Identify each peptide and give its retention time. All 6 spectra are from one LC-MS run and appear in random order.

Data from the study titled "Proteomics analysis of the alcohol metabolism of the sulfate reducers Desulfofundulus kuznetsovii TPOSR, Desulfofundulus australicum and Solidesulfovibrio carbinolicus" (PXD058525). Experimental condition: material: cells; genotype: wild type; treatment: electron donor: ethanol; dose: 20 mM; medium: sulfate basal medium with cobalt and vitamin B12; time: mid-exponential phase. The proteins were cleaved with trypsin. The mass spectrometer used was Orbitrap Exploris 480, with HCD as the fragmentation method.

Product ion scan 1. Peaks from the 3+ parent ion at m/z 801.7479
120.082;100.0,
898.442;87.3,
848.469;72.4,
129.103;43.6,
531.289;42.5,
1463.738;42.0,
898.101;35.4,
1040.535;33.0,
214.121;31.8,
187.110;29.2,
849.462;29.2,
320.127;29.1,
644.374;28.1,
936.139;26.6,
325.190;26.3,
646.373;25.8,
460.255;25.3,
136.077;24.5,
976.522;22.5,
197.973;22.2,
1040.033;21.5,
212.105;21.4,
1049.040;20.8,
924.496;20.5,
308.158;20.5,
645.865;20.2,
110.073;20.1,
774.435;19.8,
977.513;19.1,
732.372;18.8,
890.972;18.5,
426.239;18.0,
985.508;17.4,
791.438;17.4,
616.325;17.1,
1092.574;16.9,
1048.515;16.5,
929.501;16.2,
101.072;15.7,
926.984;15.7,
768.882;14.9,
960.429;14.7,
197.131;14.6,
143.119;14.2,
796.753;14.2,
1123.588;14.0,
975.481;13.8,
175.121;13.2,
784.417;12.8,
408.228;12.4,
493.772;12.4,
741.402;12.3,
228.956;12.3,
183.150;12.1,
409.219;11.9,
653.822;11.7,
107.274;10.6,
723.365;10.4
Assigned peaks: imm. Q = 101.072; imm. F = 120.082; y1 = 175.121; b2 = 212.105; b3-NH3 = 308.158; GDF internal = 320.127; b3 = 325.190; b4-H2O = 408.228; b4 = 426.239; y4 = 460.255; y5 = 531.289; y6 = 644.374; b7-H2O = 723.365; y14++ = 732.372; y7-NH3 = 774.435; y7 = 791.438; y8 = 848.469; y9 = 976.522; y20++ = 1040.033; y20++ 13C = 1040.535; y10 = 1123.588; y14 = 1463.738
First choice: NPLTIDSKAPAGDFQGFLAGEVR
P(correct): 90%
Elution time: 34.1 minutes

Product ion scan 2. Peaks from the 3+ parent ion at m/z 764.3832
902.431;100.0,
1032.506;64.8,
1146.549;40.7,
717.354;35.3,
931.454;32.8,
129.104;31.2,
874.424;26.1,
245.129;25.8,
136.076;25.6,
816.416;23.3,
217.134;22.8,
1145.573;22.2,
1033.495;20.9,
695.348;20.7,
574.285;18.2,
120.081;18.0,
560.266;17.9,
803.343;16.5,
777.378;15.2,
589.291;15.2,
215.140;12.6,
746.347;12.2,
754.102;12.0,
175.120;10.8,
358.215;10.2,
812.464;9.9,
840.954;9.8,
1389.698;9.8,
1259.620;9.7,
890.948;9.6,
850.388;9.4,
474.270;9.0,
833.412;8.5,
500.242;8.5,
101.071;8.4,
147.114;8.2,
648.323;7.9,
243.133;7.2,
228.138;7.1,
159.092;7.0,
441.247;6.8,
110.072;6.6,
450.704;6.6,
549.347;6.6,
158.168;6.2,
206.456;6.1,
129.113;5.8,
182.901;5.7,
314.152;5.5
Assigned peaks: imm. Q = 101.071; imm. F = 120.081; imm. R = 129.113; y1 = 175.120; IT internal = 215.140; PF-CO internal = 217.134; PF internal = 245.129; PFI internal = 358.215; y4 = 474.270; b9++ = 500.242; PFITD internal = 574.285; y5 = 589.291; y12++ = 695.348; y6 = 717.354; b7 = 803.343; y7 = 816.416; a8 = 874.424; b8 = 902.431; y8 = 931.454; y9 = 1032.506; y10 = 1145.573; b10 = 1146.549; b11 = 1259.620; y12 = 1389.698
First choice: ETERETGVPFITDVQDEVAR
P(correct): 99%
Elution time: 31.1 minutes

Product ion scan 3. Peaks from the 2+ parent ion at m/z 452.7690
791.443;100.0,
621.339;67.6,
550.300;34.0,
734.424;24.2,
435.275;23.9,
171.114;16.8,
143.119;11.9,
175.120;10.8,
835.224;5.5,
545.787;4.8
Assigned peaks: a2 = 143.119; b2 = 171.114; y1 = 175.120; y3 = 435.275; y4 = 550.300; y5 = 621.339; y6 = 734.424; y7 = 791.443
First choice: LGLADFIR
P(correct): 99%
Elution time: 36.1 minutes

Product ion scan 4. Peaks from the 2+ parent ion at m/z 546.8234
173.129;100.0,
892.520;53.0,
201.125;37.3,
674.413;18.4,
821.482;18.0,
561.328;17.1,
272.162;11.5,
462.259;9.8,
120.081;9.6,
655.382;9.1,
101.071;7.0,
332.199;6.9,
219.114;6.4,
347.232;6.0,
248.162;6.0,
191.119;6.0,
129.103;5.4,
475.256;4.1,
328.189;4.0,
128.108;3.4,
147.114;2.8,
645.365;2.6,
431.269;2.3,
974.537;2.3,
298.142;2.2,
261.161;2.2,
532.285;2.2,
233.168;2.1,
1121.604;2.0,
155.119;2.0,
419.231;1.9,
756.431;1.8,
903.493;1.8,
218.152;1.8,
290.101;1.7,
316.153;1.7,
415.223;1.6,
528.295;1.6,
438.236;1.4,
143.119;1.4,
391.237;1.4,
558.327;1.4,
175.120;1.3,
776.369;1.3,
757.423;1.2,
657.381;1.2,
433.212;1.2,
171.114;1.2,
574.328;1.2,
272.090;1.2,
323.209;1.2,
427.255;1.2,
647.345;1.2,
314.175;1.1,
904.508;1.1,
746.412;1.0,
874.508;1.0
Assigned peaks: imm. F = 120.081; y1-H2O = 129.103; VA-CO internal = 143.119; y1 = 147.114; VA internal = 171.114; a2 = 173.129; AF-CO internal = 191.119; b2 = 201.125; AF internal = 219.114; FI-CO internal = 233.168; y2 = 248.162; FI internal = 261.161; b3 = 272.162; VDV internal = 314.175; IVD internal = 328.189; AFI internal = 332.199; y3 = 347.232; a4 = 391.237; VDVT internal = 415.223; b4 = 419.231; IVDV internal = 427.255; VAFI internal = 431.269; y4 = 462.259; FIVD internal = 475.256; y5 = 561.328; y6-NH3 = 657.381; y6 = 674.413; b7 = 746.412; y7 = 821.482; y8-H2O = 874.508; y8 = 892.520
First choice: TVAFIVDVTK
P(correct): 99%
Probable second peptide in the scan: LSDSLFAFTPPKDAK, 3+, precursor 546.29. Ions: y2 = 218.152; b3 = 316.153; y5 = 558.327; y6 = 655.382; y7 = 756.431; y8 = 903.493; y9 = 974.537; y10 = 1121.604
Elution time: 29.1 minutes

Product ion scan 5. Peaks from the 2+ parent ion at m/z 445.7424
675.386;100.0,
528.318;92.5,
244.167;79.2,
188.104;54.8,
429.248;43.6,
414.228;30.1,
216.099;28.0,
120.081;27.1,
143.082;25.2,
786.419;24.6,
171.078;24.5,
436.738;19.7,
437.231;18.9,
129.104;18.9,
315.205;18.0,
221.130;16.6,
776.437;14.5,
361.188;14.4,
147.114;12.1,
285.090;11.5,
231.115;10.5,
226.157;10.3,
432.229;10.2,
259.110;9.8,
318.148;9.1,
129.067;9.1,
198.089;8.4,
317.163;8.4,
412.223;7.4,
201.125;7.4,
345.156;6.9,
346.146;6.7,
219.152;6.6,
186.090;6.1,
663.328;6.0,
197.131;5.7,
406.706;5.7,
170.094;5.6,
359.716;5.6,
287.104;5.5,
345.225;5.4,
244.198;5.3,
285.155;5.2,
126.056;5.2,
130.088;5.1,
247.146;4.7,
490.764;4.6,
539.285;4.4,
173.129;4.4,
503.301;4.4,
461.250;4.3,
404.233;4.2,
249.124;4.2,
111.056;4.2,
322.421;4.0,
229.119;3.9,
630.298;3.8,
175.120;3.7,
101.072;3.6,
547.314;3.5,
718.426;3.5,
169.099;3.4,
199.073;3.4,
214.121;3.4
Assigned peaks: imm. F = 120.081; y1-H2O = 129.104; y1-NH3 = 130.088; y1 = 147.114; AP internal = 169.099; NA internal = 186.090; a2 = 188.104; b2-H2O = 198.089; b2-NH3 = 199.073; VN internal = 214.121; b2 = 216.099; FV-CO internal = 219.152; TF-CO internal = 221.130; y2-H2O = 226.157; TF-H2O internal = 231.115; y2 = 244.167; FV internal = 247.146; TF internal = 249.124; VNA internal = 285.155; y3 = 315.205; b3-H2O = 345.156; b3-NH3 = 346.146; FVN internal = 361.188; y4-NH3 = 412.223; y4 = 429.248; FVNA internal = 432.229; p-H2O++ = 436.738; p-NH3++ = 437.231; y5 = 528.318; b6-NH3 = 630.298; y6 = 675.386; y7 = 776.437
First choice: NTFVNAPK
P(correct): 99%
Elution time: 12.1 minutes

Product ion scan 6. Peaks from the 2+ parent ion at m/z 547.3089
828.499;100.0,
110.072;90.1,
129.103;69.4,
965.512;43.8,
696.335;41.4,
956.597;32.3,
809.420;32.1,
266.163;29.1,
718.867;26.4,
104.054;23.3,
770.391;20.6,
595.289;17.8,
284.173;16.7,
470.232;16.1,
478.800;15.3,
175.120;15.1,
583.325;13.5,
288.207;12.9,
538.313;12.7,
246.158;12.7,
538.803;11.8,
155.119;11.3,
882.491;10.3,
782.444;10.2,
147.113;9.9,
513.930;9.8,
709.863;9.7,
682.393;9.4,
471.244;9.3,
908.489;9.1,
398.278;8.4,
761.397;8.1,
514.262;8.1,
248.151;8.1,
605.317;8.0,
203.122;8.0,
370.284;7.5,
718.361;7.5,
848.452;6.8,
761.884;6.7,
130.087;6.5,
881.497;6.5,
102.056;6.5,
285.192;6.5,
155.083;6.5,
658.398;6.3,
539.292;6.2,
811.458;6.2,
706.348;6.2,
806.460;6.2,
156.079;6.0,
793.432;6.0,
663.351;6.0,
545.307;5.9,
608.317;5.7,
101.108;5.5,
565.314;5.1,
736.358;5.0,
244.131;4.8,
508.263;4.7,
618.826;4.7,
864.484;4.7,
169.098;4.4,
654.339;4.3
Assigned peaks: a1 = 101.108; imm. E = 102.056; b2-NH3 = 169.098; y1 = 175.120; y2 = 246.158; b3 = 285.192; a4 = 370.284; b4 = 398.278; y5 = 595.289; y6 = 696.335; y7 = 809.420; b8 = 848.452; y8 = 908.489; y9 = 965.512
First choice: KGVITGYEAR
P(correct): 99%
Probable second peptide in the scan: HKGLIQEIR, 2+, precursor 547.33. Ions: b2 = 266.163; y2 = 288.207; y4 = 545.307; b7 = 806.460; y7 = 828.499; y8 = 956.597
Elution time: 10.8 minutes